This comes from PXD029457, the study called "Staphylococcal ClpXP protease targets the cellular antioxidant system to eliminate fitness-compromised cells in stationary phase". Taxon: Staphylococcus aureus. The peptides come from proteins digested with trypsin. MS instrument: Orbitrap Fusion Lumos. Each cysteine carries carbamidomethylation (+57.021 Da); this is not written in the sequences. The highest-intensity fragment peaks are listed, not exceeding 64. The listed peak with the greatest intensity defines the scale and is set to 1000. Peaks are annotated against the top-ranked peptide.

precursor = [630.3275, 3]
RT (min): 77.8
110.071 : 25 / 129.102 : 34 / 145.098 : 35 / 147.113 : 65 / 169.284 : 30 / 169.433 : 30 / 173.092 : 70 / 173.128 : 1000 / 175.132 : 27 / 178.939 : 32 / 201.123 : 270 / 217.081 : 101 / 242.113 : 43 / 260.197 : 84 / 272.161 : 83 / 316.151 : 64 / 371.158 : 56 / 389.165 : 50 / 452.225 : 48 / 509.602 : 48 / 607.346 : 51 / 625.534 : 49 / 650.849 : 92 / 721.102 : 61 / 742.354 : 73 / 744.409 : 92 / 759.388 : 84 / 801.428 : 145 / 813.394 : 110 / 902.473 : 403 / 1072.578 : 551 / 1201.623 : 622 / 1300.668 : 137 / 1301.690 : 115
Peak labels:
| m/z | ion |
|---|---|
| 147.11 | y1 |
| 260.20 | y2 |
| 607.35 | y5 |
| 744.41 | y6 |
| 801.43 | y7 |
| 902.47 | y8 |
| 1072.58 | y10 |
| 1201.62 | y11 |
| 650.85 | y12^2+ |
| 201.12 | b2 |
| 272.16 | b3 |
| 129.10 | y1-H2O |
| 173.13 | a2 |
| 145.10 | int. AT-CO |
| 173.09 | int. AT |
| 217.08 | int. SE |
| 316.15 | int. SEV |
| 389.17 | int. ATSE |
| 110.07 | imm(H) |
Proposed peptides:
  SIATSEVEGITGHFAELK - 99%
PTMs: none | Elemental formula: C83H133N21O29 | Precursor error: +1.5 ppm | Intensity explained: 80% | Backbone bonds with an ion: 11 of 17 | Precursor neutral mass: 1887.961 Da